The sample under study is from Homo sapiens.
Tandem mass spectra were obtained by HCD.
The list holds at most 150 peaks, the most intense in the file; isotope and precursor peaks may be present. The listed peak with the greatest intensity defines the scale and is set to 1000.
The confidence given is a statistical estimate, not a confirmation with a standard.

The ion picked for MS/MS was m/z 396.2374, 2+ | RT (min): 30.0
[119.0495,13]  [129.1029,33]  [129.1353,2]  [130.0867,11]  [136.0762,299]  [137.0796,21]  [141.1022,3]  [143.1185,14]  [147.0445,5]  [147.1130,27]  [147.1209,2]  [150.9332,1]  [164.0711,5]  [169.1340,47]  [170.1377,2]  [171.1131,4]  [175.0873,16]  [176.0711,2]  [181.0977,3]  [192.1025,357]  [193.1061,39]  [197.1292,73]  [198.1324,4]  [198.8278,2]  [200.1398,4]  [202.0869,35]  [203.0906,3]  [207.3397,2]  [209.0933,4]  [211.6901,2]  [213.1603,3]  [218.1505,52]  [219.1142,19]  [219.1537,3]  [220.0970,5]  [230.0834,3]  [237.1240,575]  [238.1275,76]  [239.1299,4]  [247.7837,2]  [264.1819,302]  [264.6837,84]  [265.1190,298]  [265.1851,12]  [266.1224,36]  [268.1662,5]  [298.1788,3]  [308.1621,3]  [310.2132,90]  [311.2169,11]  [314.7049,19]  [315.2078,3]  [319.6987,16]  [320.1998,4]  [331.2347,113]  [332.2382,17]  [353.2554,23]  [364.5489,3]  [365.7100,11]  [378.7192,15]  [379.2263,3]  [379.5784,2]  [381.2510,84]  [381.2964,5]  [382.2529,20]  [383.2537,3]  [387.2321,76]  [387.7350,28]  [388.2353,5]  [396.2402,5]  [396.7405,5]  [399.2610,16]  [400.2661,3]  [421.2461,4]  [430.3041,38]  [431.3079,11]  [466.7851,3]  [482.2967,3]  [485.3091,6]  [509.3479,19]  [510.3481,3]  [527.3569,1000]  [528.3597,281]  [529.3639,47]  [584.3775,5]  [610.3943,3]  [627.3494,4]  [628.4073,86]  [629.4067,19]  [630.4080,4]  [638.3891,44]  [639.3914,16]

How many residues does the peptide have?
It has 7 residues.

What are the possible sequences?
YTPVLAK - 99%

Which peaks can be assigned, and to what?
y5 = 527.3569; a2 = 237.1240; y5++ = 264.1819; Y immonium = 136.0762; b2 = 265.1190; y5 isotope = 528.3597; y3 = 331.2347; internal PVL = 310.2132; y6 = 628.4073; y5++ isotope = 264.6837; internal PVLA = 381.2510; parent-H2O++ = 387.2321; a2 isotope = 238.1275; internal PV = 197.1292; y2 = 218.1505; y5 2nd isotope = 529.3639; internal PV-CO = 169.1340; y4 = 430.3041; b2 isotope = 266.1224; y1-H2O = 129.1029; parent-H2O++ isotope = 387.7350; y1 = 147.1130; Y immonium isotope = 137.0796; internal PVLA isotope = 382.2529; y6 isotope = 629.4067; y6++ = 314.7049; y3 isotope = 332.2382; y5++ 2nd isotope = 265.1851; internal PVL isotope = 311.2169; y1-NH3 = 130.0867; y4 isotope = 431.3079; parent-H2O++ 2nd isotope = 388.2353; parent++ = 396.2402; parent++ isotope = 396.7405; b6-H2O = 627.3494; internal PV isotope = 198.1324; y6 2nd isotope = 630.4080; y2-H2O = 200.1398; a2 2nd isotope = 239.1299; y6-H2O = 610.3943; y2 isotope = 219.1537; internal VL = 213.1603; internal TPV = 298.1788; y6++ isotope = 315.2078; internal PVLA 2nd isotope = 383.2537; internal PV-CO isotope = 170.1377

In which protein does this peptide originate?
Signal transducer and activator of transcription 5A (STAT5A, P42229), residues 683 to 689.

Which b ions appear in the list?
b2.

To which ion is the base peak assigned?
m/z 527.3569: y5, the last 5 residues (PVLAK), charge 1+.

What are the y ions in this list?
y1, y2, y3, y4, y5 and y6.